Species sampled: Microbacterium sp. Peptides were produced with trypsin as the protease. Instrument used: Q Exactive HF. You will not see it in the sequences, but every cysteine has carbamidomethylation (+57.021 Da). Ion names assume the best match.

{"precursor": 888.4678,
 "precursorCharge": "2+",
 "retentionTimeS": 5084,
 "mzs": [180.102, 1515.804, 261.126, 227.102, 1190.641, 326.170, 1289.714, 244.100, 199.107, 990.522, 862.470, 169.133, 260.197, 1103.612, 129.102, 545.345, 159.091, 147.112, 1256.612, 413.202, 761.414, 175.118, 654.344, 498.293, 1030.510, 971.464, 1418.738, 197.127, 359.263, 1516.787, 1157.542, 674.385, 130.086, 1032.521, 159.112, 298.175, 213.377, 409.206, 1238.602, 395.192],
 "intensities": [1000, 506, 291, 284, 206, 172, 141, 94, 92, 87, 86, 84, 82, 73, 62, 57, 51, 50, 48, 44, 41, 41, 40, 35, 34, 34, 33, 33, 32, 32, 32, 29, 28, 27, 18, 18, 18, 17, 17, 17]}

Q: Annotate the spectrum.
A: y1-18 at 129.102, y1-17 at 130.086, y1 at 147.112, immonium W at 159.091, b2-64 at 197.127, int. PE-28 at 199.107, int. PE at 227.102, y2 at 260.197, b2 at 261.126, int. PEV at 326.170, y3 at 359.263, int. PEVS at 413.202, y4 at 545.345, int. PEVSLQ at 654.344, y5 at 674.385, y6 at 761.414, y7 at 862.470, y8 at 990.522, y9 at 1103.612, y10 at 1190.641, y11 at 1289.714, y12 at 1418.738, y13 at 1515.804

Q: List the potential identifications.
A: IM(ox)PEVSLQTSEWVLK
ID confidence: 99%

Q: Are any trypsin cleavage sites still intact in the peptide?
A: No.

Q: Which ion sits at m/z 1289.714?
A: It is y11 at m/z 1289.714: the last 11 residues (VSLQTSEWVLK), charge 1+.

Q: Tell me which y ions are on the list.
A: y1, y2, y3, y4, y5, y6, y7, y8, y9, y10, y11, y12 and y13.

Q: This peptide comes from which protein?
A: Dehydrogenase (MLI01_18460, A0A4Y4B5A4, Microbacterium maritypicum), residues 214 to 228; the same sequence is also encoded elsewhere (other genes: 2).